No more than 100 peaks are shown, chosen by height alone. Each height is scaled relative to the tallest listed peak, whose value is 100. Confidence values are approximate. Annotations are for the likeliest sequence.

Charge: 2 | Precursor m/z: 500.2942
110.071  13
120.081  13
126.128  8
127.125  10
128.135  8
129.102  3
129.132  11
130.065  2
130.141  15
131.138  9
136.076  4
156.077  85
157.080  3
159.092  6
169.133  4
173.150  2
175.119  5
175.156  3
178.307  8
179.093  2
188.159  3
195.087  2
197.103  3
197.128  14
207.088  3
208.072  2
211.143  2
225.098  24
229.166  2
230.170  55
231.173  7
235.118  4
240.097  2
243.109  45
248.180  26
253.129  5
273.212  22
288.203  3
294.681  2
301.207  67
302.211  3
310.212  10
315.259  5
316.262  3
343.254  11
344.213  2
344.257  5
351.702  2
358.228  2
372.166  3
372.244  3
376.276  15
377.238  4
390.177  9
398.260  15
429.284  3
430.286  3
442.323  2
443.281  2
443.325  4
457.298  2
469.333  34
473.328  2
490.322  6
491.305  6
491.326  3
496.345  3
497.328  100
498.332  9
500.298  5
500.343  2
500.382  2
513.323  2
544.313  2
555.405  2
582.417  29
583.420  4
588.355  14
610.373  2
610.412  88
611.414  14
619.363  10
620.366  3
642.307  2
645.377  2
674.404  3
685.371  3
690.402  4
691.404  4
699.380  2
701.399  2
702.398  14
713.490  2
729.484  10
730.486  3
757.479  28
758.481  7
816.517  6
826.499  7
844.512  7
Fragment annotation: 156.077 [y1 +H] | 243.109 [y2 +S] | 390.177 [y3 +F] | 699.380 [y6 +PVI] | 301.207 [b1 +[+229.1629]-A] | 398.260 [b2 +P] | 497.328 [b3 +V] | 610.412 [b4 +I] | 757.479 [b5 +F] | 844.512 [b6 +S] | 225.098 [y2-H2O] | 372.166 [y3-H2O] | 826.499 [b6-H2O] | 273.212 [a1] | 469.333 [a3] | 582.417 [a4] | 729.484 [a5] | 816.517 [a6] | 500.298 [p^2+] | 169.133 [int(PV-CO)] | 197.128 [int(PV)] | 310.212 [int(PVI)] | 544.313 [int(PVIFS)] | 110.071 [imm H] | 120.081 [imm F] | 230.170 [whole tag] | 126.128 [reporter ion] | 127.125 [reporter ion] | 128.135 [reporter ion] | 129.132 [reporter ion] | 130.141 [reporter ion] | 131.138 [reporter ion] | 157.080 [y1 iso1] | 231.173 [whole tag iso1] | 302.211 [b1 iso1] | 498.332 [b3 iso1] | 583.420 [a4 iso1] | 611.414 [b4 iso1] | 730.486 [a5 iso1] | 758.481 [b5 iso1]
Likeliest peptide: [+229.1629]-APVIFSH (prob. 95%)
PTMs: a TMT 6/10/11-plex tag on the N-terminus | Elemental formula: C45[13C]4H75N10[15N]O11 | Theoretical neutral mass: 998.5752 Da | Intensity explained: 76% | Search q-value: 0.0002

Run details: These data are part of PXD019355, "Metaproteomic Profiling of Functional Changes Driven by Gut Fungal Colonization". Species sampled: Mus musculus. Sample conditions: material: jejunal tissue. Digestion: trypsin. Data were collected with HCD fragmentation on Orbitrap Fusion Lumos.